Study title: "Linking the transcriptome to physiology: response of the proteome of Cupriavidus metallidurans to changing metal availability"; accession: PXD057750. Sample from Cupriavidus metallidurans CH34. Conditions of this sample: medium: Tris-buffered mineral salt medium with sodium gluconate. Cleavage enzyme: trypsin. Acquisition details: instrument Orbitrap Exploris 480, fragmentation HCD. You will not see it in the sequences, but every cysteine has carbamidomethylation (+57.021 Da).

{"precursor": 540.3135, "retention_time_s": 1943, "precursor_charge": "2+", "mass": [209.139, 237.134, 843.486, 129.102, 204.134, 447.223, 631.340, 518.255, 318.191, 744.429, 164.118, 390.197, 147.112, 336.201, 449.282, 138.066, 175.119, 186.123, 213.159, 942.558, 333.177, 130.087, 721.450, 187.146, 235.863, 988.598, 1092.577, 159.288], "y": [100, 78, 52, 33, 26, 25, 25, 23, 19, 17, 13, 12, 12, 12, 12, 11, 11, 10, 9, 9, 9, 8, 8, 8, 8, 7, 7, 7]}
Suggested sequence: HVVLIAGGEGK [99%]
Mods: none
Elemental formula: C48H82N14O14
Theoretical neutral mass: 1078.6135 Da
Precursor mass error: -1.0 ppm
Cleavages seen: 10 of 10
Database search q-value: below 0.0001
Protein's organism: Cupriavidus metallidurans
Residues whose order the peaks leave open: none
Peak assignments: 129.102 -> y1-H2O, 130.087 -> y1-NH3, 147.112 -> y1, 186.123 -> y2-H2O, 204.134 -> y2, 209.139 -> a2, 213.159 -> int. VL, 237.134 -> b2, 318.191 -> b3-H2O, 333.177 -> y3, 336.201 -> b3, 390.197 -> y4, 447.223 -> y5, 449.282 -> b4, 518.255 -> y6, 631.340 -> y7, 744.429 -> y8, 843.486 -> y9, 942.558 -> y10